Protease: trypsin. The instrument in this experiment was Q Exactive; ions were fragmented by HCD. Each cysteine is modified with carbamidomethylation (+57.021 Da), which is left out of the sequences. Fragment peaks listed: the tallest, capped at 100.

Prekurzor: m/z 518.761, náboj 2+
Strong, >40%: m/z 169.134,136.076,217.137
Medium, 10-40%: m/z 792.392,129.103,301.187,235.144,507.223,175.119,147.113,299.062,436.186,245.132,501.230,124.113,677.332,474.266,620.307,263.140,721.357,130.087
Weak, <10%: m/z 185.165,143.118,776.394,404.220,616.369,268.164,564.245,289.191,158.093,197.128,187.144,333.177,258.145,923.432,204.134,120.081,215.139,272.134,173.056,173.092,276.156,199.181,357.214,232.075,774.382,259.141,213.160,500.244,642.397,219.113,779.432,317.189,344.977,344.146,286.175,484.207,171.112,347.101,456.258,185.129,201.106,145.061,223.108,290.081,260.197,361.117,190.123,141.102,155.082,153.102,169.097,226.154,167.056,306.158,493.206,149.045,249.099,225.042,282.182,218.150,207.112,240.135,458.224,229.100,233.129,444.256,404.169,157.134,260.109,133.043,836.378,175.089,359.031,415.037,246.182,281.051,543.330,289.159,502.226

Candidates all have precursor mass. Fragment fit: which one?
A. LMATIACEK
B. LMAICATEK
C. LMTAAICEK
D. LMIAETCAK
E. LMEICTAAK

Choice A (LMATIACEK). b and y ion matches: 9 for A, 6 for B, 7 for C, 5 for D and 6 for E.

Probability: 99%
Ion assignments:
147.113  y1
276.156  y2
436.186  y3
507.223  y4
620.307  y5
721.357  y6
792.392  y7
923.432  y8
245.132  b2
129.103  y1-H2O
130.087  y1-NH3
258.145  y2-H2O
774.382  y7-H2O
217.137  a2
268.164  int(ATI-H2O)
286.175  int(ATI)
357.214  int(ATIA)
361.117  int(ACE)
133.043  C(cam) immonium